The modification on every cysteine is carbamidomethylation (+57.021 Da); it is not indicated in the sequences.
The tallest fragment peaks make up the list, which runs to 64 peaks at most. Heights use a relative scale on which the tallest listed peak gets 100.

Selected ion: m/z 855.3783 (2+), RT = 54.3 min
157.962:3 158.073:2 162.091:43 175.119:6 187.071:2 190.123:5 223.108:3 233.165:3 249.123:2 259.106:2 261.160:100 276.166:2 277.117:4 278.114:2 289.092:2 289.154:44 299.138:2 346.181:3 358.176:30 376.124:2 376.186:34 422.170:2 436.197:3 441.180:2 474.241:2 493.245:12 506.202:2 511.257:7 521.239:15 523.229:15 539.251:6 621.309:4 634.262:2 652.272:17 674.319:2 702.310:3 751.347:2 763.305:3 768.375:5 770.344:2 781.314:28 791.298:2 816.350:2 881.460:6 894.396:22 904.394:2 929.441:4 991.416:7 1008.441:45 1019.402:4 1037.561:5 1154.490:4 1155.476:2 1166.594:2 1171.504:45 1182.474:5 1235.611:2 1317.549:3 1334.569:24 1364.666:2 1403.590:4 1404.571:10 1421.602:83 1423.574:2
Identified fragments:
| m/z | ion |
|---|---|
| 175.12 | y1 |
| 276.17 | y2 |
| 436.20 | y3 |
| 523.23 | y4 |
| 652.27 | y5 |
| 781.31 | y6 |
| 894.40 | y7 |
| 1008.44 | y8 |
| 1171.50 | y9 |
| 1334.57 | y10 |
| 1421.60 | y11 |
| 289.15 | b2 |
| 376.19 | b3 |
| 539.25 | b4 |
| 702.31 | b5 |
| 816.35 | b6 |
| 929.44 | b7 |
| 506.20 | y4-NH3 |
| 634.26 | y5-H2O |
| 763.31 | y6-H2O |
| 991.42 | y8-NH3 |
| 1317.55 | y10-NH3 |
| 1403.59 | y11-H2O |
| 1404.57 | y11-NH3 |
| 358.18 | b3-H2O |
| 521.24 | b4-H2O |
| 261.16 | a2 |
| 511.26 | a4 |
| 674.32 | a5 |
| 278.11 | internal-YN |
Sequence: (+26.02)-VYSYYNLEESCTR, medium

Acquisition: Taxon: Mus musculus. The study asks how loss of the intracellular protein disulphide isomerase ERp5 (Pdia6) affects platelet ER stress and secretion, using mice with a platelet-specific ERp5 knockout (Pf4Cre+/ERp5fl/fl) and wild-type controls. Platelet lysates and thrombin-activated releasates were profiled by label-free proteomics. Experimental condition: genotype: wild type; material: platelet releasate; treatment: thrombin 0.5 U/ml; time: 5 min; sex: male. Digestion of the proteins employed trypsin. Acquisition: HCD on Q Exactive HF.